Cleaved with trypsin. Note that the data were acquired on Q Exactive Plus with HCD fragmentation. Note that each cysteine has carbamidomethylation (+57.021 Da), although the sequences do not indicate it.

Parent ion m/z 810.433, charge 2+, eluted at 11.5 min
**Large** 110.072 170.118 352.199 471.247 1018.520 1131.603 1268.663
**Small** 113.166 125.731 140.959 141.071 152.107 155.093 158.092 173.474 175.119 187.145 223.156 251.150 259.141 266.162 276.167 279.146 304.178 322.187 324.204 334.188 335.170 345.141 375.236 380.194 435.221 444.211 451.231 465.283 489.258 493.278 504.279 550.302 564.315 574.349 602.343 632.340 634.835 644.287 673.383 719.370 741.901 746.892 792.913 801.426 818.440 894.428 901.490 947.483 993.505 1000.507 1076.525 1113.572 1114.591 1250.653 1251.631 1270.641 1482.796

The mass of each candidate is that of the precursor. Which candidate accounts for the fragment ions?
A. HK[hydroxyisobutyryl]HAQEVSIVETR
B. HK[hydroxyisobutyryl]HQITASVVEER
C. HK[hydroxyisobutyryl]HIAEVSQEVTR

Answer C: HK[hydroxyisobutyryl]HIAEVSQEVTR. b and y ions matched: 10 for A, 8 for B and 19 for C.

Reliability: 0.90
Fragment assignments:
110.072: immonium H
158.092: y1-NH3
175.119: y1
223.156: HI-CO internal
251.150: HI internal
259.141: y2-NH3
276.167: y2
322.187: HIA internal
324.204: a2
334.188: b2-H2O
335.170: b2-NH3
345.141: SQE internal
352.199: b2
375.236: y3
444.211: EVSQ internal
451.231: HIAE internal
465.283: K[hydroxyisobutyryl]HI internal
471.247: b3-H2O
489.258: b3
504.279: y4
574.349: a4
602.343: b4
632.340: y5
634.835: y11²⁺
673.383: b5
719.370: y6
741.901: y12²⁺
801.426: precursor-H2O²⁺
818.440: y7
901.490: b7
947.483: y8
1000.507: y9-H2O
1018.520: y9
1131.603: y10
1250.653: y11-H2O
1251.631: y11-NH3
1268.663: y11
1482.796: y12